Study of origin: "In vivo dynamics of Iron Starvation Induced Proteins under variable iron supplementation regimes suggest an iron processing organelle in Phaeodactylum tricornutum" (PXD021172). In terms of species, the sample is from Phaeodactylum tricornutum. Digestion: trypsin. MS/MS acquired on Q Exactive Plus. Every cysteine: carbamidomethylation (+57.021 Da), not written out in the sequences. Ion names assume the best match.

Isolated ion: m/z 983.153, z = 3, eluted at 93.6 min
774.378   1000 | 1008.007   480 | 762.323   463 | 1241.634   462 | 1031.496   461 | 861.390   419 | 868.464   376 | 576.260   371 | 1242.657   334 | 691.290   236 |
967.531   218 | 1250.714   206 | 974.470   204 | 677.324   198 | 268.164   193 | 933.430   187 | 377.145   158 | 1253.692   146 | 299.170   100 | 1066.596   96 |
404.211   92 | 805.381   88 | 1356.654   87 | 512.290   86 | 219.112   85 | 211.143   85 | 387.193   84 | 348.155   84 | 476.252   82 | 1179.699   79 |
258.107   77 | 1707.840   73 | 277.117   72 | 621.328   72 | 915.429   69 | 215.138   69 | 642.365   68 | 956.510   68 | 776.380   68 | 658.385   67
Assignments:
* 211.143 = internal PL
* 219.112 = b(2)
* 258.107 = internal QE
* 268.164 = internal PLG
* 277.117 = internal FE
* 348.155 = b(3)
* 387.193 = y(3)-NH3
* 404.211 = y(3)
* 576.260 = y(5)
* 621.328 = y(12)++
* 677.324 = b(6)
* 691.290 = y(6)
* 762.323 = y(7)
* 805.381 = b(8)
* 861.390 = y(8)
* 915.429 = b(9)-H2O
* 933.430 = b(9)
* 974.470 = y(9)
* 1008.007 = y(19)++
* 1031.496 = y(10)
* 1241.634 = y(12)
* 1356.654 = y(13)
* 1707.840 = y(16)
Top candidate: AFESELGAQPPLGFFDPLGLVADGDQEK 99%
PTMs: none
Elemental formula: C134H199N31O44
Monoisotopic mass: 2946.4287 Da
Share of listed intensity explained: 59%
Bonds covered: 15 of 27
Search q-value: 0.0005
From protein: Fucoxanthin-chlorophyll a-c binding protein F, chloroplastic (FCPF, Q41094)
Location: 32-59
Species: Phaeodactylum tricornutum
Termini: one end was not made by the enzyme
Residues the ladder does not order: A1-F2, S4-L6, G7-A8, P10-L12, G13-F15, P17-L18, G24-D25, Q26-K28